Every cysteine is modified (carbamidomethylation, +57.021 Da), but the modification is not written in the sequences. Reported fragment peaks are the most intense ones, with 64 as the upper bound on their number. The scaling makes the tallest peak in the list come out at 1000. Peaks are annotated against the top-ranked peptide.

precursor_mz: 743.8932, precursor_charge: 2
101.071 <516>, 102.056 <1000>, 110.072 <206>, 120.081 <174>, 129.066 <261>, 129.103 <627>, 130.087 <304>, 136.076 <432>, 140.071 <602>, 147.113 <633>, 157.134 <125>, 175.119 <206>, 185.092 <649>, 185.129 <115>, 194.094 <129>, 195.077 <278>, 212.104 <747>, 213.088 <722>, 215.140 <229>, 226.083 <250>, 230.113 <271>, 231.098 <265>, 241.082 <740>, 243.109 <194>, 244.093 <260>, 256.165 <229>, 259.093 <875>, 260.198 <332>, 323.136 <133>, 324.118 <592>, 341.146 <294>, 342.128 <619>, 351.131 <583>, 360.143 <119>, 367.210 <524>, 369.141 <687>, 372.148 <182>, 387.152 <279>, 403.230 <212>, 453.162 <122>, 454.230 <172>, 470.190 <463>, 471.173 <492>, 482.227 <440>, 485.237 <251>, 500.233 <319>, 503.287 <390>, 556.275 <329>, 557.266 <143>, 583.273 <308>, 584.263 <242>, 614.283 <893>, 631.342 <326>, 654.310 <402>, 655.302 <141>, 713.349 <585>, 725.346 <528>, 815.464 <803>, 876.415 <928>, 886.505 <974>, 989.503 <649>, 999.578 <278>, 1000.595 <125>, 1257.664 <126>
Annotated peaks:
a1	101.07
Imm-E	102.06
y1-H2O	129.10
y1-NH3	130.09
y1	147.11
b2-H2O	212.10
b2-NH3	213.09
b2	230.11
int. LAA	256.17
y2	260.20
b3-H2O	341.15
b3-NH3	342.13
int. TEE	360.14
b4-H2O	470.19
b4-NH3	471.17
int. LQNE	485.24
y4	503.29
b5-H2O	583.27
b5-NH3	584.26
y5	631.34
b6-H2O	654.31
b6-NH3	655.30
b7-H2O	725.35
y7	815.46
y8	886.51
y9	999.58
y11	1257.66
Hits: {"QTEELAALQNEIK": "99%"}
PTMs: none; Molecular formula: C63H107N17O24; Monoisotopic mass: 1485.7675 Da; Error: +2.9 ppm; Intensity explained: 47%; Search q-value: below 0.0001; Protein: Oligopeptide transport system permease protein OppC (FUT82_11295, A0A0B7GPW9); Protein positions: 116-128; Observed mass: 1485.772 Da

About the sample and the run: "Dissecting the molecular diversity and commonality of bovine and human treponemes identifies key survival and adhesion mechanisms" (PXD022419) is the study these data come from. The sample: material: cell pellet. Protease for the digest: trypsin. Instrument for these spectra: Q Exactive.